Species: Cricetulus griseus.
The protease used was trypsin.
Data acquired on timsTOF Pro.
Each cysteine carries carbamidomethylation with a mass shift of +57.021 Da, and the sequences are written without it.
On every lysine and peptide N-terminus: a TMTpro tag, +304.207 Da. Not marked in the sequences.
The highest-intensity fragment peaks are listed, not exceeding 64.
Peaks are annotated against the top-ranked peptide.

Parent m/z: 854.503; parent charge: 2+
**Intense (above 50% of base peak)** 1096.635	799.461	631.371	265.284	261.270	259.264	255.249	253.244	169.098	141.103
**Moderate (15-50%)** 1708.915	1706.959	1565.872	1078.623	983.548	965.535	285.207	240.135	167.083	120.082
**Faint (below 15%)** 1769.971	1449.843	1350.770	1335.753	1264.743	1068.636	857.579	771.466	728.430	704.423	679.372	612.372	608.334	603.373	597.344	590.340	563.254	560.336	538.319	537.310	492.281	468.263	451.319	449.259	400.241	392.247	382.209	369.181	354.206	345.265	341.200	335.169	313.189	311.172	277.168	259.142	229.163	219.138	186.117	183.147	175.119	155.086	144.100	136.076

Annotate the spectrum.
m/z 240.135: internal PAA
m/z 311.172: internal AAPA
m/z 313.189: internal AAAV
m/z 382.209: internal PAAAA
m/z 392.247: b1
m/z 560.336: b3
m/z 612.372: y7
m/z 631.371: b4
m/z 728.430: b5
m/z 771.466: a6
m/z 799.461: b6
m/z 965.535: b8-H2O
m/z 983.548: b8
m/z 1068.636: a9
m/z 1078.623: b9-H2O
m/z 1096.635: b9
m/z 1264.743: b11
m/z 1335.753: b12

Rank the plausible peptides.
* SPAAPAPSLPAAAAVL	99%

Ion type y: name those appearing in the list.
y7.

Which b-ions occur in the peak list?
b1, b3, b4, b5, b6, b8, b9, b11 and b12.